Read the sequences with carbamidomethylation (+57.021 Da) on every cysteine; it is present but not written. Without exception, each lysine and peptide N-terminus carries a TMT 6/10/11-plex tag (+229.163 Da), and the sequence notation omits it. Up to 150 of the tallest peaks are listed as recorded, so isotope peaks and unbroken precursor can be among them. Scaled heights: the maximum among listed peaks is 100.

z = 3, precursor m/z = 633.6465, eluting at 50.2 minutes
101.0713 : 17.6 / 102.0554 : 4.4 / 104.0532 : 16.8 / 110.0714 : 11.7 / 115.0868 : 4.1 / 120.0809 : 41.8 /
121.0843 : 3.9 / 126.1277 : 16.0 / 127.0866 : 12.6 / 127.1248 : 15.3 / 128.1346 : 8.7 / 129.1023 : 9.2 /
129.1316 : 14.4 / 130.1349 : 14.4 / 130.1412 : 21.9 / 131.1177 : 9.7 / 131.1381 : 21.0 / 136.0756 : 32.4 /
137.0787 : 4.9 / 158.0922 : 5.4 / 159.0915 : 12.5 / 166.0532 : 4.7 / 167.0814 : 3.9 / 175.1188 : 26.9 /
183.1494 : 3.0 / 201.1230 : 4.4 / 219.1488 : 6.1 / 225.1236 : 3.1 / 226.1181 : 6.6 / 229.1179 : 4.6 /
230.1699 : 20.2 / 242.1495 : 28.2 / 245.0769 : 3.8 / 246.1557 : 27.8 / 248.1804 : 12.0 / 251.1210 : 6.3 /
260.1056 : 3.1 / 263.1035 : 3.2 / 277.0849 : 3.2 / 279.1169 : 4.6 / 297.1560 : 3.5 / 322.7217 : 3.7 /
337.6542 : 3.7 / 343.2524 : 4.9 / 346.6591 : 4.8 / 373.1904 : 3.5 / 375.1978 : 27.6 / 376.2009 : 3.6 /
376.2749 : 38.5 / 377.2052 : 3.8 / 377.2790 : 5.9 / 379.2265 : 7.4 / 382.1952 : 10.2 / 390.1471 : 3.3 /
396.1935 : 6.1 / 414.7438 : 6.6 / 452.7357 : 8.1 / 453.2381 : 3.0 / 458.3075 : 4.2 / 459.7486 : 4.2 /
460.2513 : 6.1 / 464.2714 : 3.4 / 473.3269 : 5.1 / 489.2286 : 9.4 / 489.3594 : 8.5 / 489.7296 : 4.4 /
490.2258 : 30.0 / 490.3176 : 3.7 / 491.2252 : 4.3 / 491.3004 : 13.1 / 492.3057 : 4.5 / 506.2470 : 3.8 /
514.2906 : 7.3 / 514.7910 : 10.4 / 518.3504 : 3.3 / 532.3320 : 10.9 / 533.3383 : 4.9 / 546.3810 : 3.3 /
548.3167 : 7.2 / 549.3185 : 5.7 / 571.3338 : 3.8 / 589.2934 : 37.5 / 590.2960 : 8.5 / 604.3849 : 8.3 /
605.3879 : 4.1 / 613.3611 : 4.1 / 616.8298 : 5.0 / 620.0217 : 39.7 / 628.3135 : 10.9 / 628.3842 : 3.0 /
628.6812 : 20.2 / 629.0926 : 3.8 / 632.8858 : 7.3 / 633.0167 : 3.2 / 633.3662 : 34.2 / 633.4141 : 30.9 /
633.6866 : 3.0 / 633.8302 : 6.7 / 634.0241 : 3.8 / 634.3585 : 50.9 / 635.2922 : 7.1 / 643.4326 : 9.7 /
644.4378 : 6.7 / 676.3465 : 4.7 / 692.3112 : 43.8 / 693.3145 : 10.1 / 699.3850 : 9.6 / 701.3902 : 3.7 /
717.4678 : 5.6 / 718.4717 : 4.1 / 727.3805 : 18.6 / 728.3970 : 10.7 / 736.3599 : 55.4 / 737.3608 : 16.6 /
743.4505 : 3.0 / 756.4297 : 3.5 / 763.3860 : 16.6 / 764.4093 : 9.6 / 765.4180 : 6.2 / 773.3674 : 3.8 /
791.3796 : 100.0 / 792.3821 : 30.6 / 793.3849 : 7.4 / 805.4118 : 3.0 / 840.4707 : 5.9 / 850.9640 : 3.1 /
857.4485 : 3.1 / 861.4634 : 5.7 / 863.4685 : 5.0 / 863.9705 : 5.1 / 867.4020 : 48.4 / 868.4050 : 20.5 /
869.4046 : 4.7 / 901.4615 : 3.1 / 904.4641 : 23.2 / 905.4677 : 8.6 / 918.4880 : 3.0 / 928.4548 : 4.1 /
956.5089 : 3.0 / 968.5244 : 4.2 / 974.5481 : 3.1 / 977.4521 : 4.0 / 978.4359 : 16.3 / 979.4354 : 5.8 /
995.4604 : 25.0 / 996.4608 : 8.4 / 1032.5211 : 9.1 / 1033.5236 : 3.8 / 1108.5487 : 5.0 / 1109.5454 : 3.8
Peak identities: 175.1188: y1, 246.1557: y2, 375.1978: y3, 490.2258: y4, 589.2934: y5, 736.3599: y6, 867.4020: y7, 995.4604: y8, 1108.5487: y9, 377.2052: b1, 506.2470: b2, 635.2922: b3, 692.3112: b4, 791.3796: b5, 904.4641: b6, 1032.5211: b7, 158.0922: y1-NH3, 977.4521: y8-H2O, 978.4359: y8-NH3, 489.2286: y8-H2O(2+), 628.3135: b4-CH4SO, 727.3805: b5-CH4SO, 773.3674: b5-H2O, 840.4707: b6-CH4SO, 968.5244: b7-CH4SO, 763.3860: a5, 242.1495: internal IQ, 245.0769: internal DE, 251.1210: internal MF-CO, 260.1056: internal QM, 279.1169: internal MF, 373.1904: internal IQM, 101.0713: imm(Q), 102.0554: imm(E), 104.0532: imm(M), 120.0809: imm(F), 230.1699: intact tag, 126.1277: tag reporter, 127.1248: tag reporter, 128.1346: tag reporter, 129.1316: tag reporter, 130.1349: tag reporter, 130.1412: tag reporter, 131.1381: tag reporter, 121.0843: imm(F) isotope, 376.2009: y3 isotope, 489.7296: y8-H2O(2+) isotope, 491.2252: y4 isotope, 590.2960: y5 isotope, 693.3145: b4 isotope, 737.3608: y6 isotope, 792.3821: b5 isotope, 793.3849: b5 2nd isotope, 868.4050: y7 isotope, 869.4046: y7 2nd isotope, 905.4677: b6 isotope, 979.4354: y8-NH3 isotope, 996.4608: y8 isotope, 1033.5236: b7 isotope, 1109.5454: y9 isotope
Proposed peptide: M(ox)EEGVIQMFVDEAR [99%]
Chemical formula: C78[13C]4H132N19[15N]O27S2
Mass error: +3.2 ppm
Intensity explained: 58%

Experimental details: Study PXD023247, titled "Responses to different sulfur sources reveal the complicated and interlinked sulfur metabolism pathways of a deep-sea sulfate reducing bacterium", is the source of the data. Species: Oceanidesulfovibrio marinus. A sulfate-reducing bacterium isolated from deep-sea cold seep sediment was grown in sulfate-reducing medium with different added sulfur sources (sulfate, thiosulfate, sulfite, sulfide) or incubated in situ at a cold seep versus the laboratory, and its proteome was compared by TMT-labelled quantitative proteomics. The runs are high-pH reverse-phase fractions of a pooled TMT-labelled peptide mixture. Recorded for this sample: run type: fraction series; strain: CS1; material: cells. Digestion enzyme: trypsin. Mass spectrometer Q Exactive Plus, fragmentation HCD.